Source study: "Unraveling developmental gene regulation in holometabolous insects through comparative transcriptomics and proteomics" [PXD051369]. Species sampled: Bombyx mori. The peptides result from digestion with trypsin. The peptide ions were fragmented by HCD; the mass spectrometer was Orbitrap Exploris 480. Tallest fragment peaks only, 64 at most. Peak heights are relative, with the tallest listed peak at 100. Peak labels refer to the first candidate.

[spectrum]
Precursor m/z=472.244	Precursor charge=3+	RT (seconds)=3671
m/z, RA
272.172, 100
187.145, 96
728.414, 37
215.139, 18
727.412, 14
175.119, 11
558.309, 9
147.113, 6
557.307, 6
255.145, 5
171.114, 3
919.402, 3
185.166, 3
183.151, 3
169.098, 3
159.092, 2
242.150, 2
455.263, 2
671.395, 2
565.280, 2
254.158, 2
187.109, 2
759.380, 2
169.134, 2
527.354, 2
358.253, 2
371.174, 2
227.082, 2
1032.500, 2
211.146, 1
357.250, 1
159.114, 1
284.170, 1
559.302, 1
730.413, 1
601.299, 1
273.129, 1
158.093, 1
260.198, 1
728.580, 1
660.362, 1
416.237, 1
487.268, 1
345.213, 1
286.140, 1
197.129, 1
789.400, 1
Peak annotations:
187.145  a2
215.139  b2
147.113  y1
919.402  y7
565.280  y9^2
759.380  y6
371.174  int. PLC(cam)
1032.500  y8
284.170  y2
197.129  b2-H2O
Peptide: TLAPLC(cam)AQEFHK (confident, 99%)
Formula: C63H99N17O18S | Theoretical neutral mass: 1413.7075 Da | Share of listed intensity explained: 36% | Bonds covered: 7 of 11 | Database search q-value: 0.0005 | Observed mass: 1413.710 Da